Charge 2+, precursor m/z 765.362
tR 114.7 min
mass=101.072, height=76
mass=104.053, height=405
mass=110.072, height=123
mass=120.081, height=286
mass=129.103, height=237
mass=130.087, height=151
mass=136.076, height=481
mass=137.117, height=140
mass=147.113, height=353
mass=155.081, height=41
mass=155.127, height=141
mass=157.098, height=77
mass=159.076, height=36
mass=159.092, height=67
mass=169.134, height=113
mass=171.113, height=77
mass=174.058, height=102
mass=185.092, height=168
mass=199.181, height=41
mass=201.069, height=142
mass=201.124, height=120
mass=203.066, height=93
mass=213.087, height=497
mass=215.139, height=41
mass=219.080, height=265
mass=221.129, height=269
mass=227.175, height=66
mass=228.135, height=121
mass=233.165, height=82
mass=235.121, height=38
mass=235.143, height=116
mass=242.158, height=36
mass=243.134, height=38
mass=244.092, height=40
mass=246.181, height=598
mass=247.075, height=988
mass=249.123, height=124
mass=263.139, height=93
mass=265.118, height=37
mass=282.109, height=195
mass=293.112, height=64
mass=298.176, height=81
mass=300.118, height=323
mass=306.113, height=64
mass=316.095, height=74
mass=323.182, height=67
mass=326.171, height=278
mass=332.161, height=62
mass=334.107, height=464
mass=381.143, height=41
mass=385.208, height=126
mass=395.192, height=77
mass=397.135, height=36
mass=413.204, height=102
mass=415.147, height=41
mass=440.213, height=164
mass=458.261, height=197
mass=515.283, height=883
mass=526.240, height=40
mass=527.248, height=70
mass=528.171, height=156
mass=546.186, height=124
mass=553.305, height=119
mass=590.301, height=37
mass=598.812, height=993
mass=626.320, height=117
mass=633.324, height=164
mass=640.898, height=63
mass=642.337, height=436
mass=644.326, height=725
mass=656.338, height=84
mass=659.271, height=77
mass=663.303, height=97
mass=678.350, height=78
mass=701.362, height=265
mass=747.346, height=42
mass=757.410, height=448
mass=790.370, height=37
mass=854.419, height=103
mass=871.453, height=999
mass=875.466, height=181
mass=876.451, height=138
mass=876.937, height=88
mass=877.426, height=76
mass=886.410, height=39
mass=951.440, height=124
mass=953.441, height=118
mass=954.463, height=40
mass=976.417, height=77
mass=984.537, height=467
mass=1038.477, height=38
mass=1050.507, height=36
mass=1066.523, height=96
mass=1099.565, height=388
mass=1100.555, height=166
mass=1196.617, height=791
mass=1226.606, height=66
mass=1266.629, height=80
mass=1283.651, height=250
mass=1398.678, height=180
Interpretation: MDSPDINIEGPDVK [0.99]
Elemental formula: C64H104N16O25S; Calculated mass: 1528.7079 Da; Explained intensity: 68%; Protein match: Neuroblast differentiation-associated protein AHNAK (AHNAK, Q09666); Position in protein: 4958-4971; Measured neutral mass: 1528.709 Da; Stretches of unproven order: P11-D12
Annotated peaks: immonium M 104.053; y1-H2O 129.103; y1-NH3 130.087; y1 147.113; int GP 155.081; int SP-CO 157.098; int SP 185.092; int DS 203.066; int PD 213.087; int IE-CO 215.139; a2 219.080; int IN 228.135; int IE 243.134; y2 246.181; b2 247.075; int DSP-H2O 282.109; int DSP 300.118; a3 306.113; b3-H2O 316.095; int PDI 326.171; b3 334.107; int SPDI 413.204; int DSPD 415.147; int PDIN 440.213; y4 458.261; y5 515.283; b5-H2O 528.171; b5 546.186; y11-NH3^2+ 590.301; y11^2+ 598.812; y6-H2O 626.320; y12-H2O^2+ 633.324; y6 644.326; b6 659.271; y7 757.410; y8-NH3 854.419; y8 871.453; y9 984.537; y10 1099.565; y11 1196.617; y12-NH3 1266.629; y12 1283.651; y13 1398.678

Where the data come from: Source species: Homo sapiens. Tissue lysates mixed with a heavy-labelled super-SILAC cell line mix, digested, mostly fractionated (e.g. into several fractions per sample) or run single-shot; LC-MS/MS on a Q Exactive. Precursors were fragmented using HCD.